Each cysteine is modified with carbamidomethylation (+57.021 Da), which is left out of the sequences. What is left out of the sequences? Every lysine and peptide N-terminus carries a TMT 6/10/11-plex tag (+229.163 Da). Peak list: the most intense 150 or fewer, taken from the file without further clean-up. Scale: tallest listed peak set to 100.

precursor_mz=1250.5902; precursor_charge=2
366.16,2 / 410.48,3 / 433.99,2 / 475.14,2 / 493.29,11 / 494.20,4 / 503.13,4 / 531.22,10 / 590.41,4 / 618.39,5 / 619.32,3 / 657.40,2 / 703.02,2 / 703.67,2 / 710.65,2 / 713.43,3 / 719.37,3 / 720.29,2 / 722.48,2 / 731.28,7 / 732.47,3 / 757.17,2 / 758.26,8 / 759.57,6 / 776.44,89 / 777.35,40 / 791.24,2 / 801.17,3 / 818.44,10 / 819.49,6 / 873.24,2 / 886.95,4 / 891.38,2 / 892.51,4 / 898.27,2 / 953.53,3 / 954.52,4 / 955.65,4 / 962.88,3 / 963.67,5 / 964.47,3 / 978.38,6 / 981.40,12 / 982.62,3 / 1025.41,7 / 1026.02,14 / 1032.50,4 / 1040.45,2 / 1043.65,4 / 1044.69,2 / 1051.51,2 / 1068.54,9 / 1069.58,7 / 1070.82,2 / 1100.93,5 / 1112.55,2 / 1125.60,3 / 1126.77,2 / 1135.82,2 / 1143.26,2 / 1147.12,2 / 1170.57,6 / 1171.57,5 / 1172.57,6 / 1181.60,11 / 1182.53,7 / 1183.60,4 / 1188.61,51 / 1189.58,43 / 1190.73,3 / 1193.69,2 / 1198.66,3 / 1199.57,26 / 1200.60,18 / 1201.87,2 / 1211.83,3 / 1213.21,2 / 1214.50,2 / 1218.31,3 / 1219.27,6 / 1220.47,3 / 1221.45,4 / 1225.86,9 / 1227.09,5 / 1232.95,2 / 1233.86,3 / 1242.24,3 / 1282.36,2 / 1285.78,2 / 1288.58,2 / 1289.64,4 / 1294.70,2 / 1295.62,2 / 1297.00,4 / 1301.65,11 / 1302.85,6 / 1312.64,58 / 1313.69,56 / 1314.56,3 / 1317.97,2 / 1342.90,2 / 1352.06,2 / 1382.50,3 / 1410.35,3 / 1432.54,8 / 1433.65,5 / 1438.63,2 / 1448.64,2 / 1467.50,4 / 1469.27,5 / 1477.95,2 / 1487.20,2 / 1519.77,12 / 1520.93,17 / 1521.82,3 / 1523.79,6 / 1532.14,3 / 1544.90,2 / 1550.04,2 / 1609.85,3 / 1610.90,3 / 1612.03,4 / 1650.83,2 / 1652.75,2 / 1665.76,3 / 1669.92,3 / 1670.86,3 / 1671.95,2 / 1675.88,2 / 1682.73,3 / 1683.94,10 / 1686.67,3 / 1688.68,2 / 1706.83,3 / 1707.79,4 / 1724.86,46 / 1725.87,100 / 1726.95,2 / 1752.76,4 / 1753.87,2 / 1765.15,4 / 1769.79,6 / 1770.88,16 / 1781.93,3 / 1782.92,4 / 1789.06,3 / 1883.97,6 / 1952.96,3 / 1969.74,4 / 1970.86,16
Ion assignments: y5 (493.29); y7 (719.37); y8 (776.44); y9 (891.38); y10 (978.38); y12 (1188.61); y13 (1301.65); y15 (1519.77); y16 (1682.73); y17 (1769.79); b3 (531.22); b4 (618.39); b6 (818.44); b7 (981.40); b8 (1068.54); b9 (1199.57); b10 (1312.64); b13 (1609.85); b14 (1724.86); b15 (1781.93); y12-H2O (1170.57); y16-NH3 (1665.76); y17-NH3 (1752.76); y19-NH3 (1952.96); b5-H2O (713.43); b9-H2O (1181.60); b14-H2O (1706.83); a4 (590.41); a7 (953.53); a8 (1040.45); y5 13C (494.20); y8 13C (777.35); b6 13C (819.49); b8 13C (1069.58); b9-H2O 13C (1182.53); y12 13C (1189.58); b9 13C (1200.60); y13 13C (1302.85); b10 13C (1313.69); b15 13C (1782.92)
Putative IDs:
- DGESLSYSMLPLSDGPEGSSSR	0.99
Formula: C101[13C]4H167N26[15N]O41S
Monoisotopic mass: 2499.1638 Da
Precursor mass error: +0.8 ppm
Protein's organism: Homo sapiens
Observed mass: 2499.166 Da
Residues whose order the peaks leave open: D1-E3, P11-L12, P16-E17, G18-R22

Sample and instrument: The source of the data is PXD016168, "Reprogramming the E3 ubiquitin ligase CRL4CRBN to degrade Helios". Sample organism: Homo sapiens. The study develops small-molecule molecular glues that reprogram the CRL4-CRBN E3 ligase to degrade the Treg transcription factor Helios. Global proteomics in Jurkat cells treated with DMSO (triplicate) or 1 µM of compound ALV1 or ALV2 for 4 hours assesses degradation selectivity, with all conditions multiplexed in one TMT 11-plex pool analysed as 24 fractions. Conditions of this sample: run type: fraction series; strain: Jurkat; material: cells; health: T-cell acute lymphoblastic leukemia cell line; time: 4 hours; tmt channels: vehicle (DMSO) x3, ALV1 1 µM, ALV2 1 µM; fraction: 15. Protease: trypsin. Data were collected with CID fragmentation on Orbitrap Fusion Lumos. The fragment scans are low resolution (about ±0.5 m/z).